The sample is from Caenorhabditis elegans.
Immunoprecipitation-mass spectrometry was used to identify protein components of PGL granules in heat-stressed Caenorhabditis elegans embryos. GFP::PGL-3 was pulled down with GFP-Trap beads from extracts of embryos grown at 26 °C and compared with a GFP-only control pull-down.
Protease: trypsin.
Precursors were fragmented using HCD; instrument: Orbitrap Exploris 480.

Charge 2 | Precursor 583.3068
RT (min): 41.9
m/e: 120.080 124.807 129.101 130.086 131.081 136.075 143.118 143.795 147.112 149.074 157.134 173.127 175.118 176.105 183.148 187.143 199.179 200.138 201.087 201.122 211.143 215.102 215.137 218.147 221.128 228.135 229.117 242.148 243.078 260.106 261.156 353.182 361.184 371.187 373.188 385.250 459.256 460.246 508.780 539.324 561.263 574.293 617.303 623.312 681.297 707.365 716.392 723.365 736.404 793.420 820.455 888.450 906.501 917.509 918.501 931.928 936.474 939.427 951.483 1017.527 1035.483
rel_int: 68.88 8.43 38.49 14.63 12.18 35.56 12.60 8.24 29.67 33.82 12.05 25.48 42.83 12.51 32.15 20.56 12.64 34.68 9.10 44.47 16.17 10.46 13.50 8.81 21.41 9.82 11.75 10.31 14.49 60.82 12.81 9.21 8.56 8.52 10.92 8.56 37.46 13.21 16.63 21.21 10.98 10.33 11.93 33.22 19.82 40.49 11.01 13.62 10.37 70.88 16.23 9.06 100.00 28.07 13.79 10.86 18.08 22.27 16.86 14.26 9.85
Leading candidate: MQLGLYVGER
Chance of being right: 0.99
Also possible: none
Elemental formula: C51H84N14O15S | Theoretical neutral mass: 1164.5961 Da | Intensity explained: 33% | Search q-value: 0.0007 | Protein: P-granule-associated protein deps-1 (deps-1, Q9N303) | Organism: Caenorhabditis elegans | Stretches of unproven order: M1-Q2, G8-E9
What each peak is: 175.118 [y(1)], 361.184 [y(3)], 460.246 [y(4)], 623.312 [y(5)], 736.404 [y(6)], 793.420 [y(7)], 906.501 [y(8)], 260.106 [b(2)], 373.188 [b(3)], 1017.527 [y(9)-NH3], 508.780 [y(9)-H2O(2+)], 243.078 [b(2)-NH3], 574.293 [precursor-H2O(2+)], 136.075 [imm(Y)]